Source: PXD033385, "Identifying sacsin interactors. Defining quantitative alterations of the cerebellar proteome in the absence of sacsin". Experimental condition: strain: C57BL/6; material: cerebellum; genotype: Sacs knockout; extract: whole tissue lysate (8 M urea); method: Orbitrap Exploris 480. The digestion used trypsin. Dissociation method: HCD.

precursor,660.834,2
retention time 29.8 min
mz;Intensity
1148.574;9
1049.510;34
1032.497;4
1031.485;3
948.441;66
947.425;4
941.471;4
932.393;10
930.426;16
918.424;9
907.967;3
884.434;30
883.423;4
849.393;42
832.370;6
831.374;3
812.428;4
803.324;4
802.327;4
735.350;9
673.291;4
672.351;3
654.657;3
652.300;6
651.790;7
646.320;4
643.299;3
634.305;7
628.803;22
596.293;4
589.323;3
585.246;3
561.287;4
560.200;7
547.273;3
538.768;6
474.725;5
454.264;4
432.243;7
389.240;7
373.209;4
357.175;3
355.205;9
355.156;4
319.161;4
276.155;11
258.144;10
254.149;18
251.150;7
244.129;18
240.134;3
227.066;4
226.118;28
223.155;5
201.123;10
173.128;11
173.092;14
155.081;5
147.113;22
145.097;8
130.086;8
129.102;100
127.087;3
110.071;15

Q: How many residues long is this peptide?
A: It contains 13 residues.

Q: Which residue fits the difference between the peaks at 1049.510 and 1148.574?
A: Observed difference: 99.064. Matching residue: valine (V). Residue mass: 99.068.

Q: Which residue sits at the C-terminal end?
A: That is lysine (K).

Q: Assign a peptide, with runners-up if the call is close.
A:
* ATVTVNTSDLGN[+0.9840]K: 0.98

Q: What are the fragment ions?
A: y(1)-H2O at 129.102, y(1)-NH3 at 130.086, a(2) at 145.097, y(1) at 147.113, b(2)-H2O at 155.081, b(2) at 173.092, y(2)-H2O at 244.129, b(3)-H2O at 254.149, y(3) at 319.161, b(4) at 373.209, y(4) at 432.243, b(5)-H2O at 454.264, y(5) at 547.273, y(6) at 634.305, y(7) at 735.350, y(8)-H2O at 831.374, y(8)-NH3 at 832.370, y(8) at 849.393, y(10) at 1049.510, y(11) at 1148.574